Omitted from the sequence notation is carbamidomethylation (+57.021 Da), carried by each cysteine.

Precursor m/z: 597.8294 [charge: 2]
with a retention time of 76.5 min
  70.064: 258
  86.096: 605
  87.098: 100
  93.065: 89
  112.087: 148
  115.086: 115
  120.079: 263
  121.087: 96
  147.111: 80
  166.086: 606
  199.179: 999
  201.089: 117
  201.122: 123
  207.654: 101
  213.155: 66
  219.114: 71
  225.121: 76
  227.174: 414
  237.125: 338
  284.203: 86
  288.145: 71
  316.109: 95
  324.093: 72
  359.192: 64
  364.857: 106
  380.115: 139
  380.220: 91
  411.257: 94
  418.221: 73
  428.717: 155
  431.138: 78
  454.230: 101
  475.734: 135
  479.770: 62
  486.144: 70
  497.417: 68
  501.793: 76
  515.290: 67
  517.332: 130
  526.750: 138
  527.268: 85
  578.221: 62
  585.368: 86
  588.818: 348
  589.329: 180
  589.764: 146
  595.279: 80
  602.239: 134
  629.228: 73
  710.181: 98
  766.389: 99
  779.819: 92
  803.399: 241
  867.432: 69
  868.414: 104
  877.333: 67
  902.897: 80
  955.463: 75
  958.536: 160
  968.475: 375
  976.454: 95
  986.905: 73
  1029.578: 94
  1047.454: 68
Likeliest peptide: LLTTRPFEAF
Match probability: 99%
Runners-up: none found
PTMs: none; Calculated mass: 1193.6445 Da; Error: -0.2 ppm; Share of listed intensity explained: 57%; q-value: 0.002; Termini: one end was not made by the enzyme; Stretches of unproven order: P6-E8
Assignments:
  70.064: 258 "Imm-P"
  86.096: 605 "Imm-L/I"
  87.098: 100 "Imm-L/I M+1"
  93.065: 89 "unassigned"
  112.087: 148 "Imm-R-NH3"
  115.086: 115 "unassigned"
  120.079: 263 "Imm-F"
  121.087: 96 "unassigned"
  147.111: 80 "unassigned"
  166.086: 606 "y1"
  199.179: 999 "a2"
  201.089: 117 "internal-EA"
  201.122: 123 "unassigned"
  207.654: 101 "unassigned"
  213.155: 66 "unassigned"
  219.114: 71 "y2-H2O"
  225.121: 76 "unassigned"
  227.174: 414 "b2"
  237.125: 338 "y2"
  284.203: 86 "unassigned"
  288.145: 71 "unassigned"
  316.109: 95 "unassigned"
  324.093: 72 "unassigned"
  359.192: 64 "unassigned"
  364.857: 106 "unassigned"
  380.115: 139 "unassigned"
  380.220: 91 "unassigned"
  411.257: 94 "b4-H2O"
  418.221: 73 "unassigned"
  428.717: 155 "unassigned"
  431.138: 78 "unassigned"
  454.230: 101 "unassigned"
  475.734: 135 "y8-H2O++"
  479.770: 62 "b8++"
  486.144: 70 "unassigned"
  497.417: 68 "unassigned"
  501.793: 76 "unassigned"
  515.290: 67 "b9++"
  517.332: 130 "unassigned"
  526.750: 138 "unassigned"
  527.268: 85 "unassigned"
  578.221: 62 "unassigned"
  585.368: 86 "b5"
  588.818: 348 "prec-H2O++"
  589.329: 180 "unassigned"
  589.764: 146 "unassigned"
  595.279: 80 "unassigned"
  602.239: 134 "unassigned"
  629.228: 73 "unassigned"
  710.181: 98 "unassigned"
  766.389: 99 "y6"
  779.819: 92 "unassigned"
  803.399: 241 "unassigned"
  867.432: 69 "y7"
  868.414: 104 "unassigned"
  877.333: 67 "unassigned"
  902.897: 80 "unassigned"
  955.463: 75 "unassigned"
  958.536: 160 "b8"
  968.475: 375 "y8"
  976.454: 95 "unassigned"
  986.905: 73 "unassigned"
  1029.578: 94 "b9"
  1047.454: 68 "unassigned"

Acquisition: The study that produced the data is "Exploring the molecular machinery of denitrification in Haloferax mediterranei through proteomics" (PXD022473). The sample was sourced from Haloferax mediterranei ATCC 33500. Conditions of this sample: strain: R-4 (ATCC 33500); material: membrane fraction (detergent micelles); genotype: wild type; treatment: anaerobic with 50 mM nitrate (denitrifying); time: 6 days anaerobic incubation; medium: 20% salt water with 0.5% yeast extract; extract: Triton X-100 solubilised membrane proteins; method: reversed-phase peptide LC, positive ESI QTOF, Auto MS/MS. The digestion used trypsin. The technique used to fragment the peptides was CID.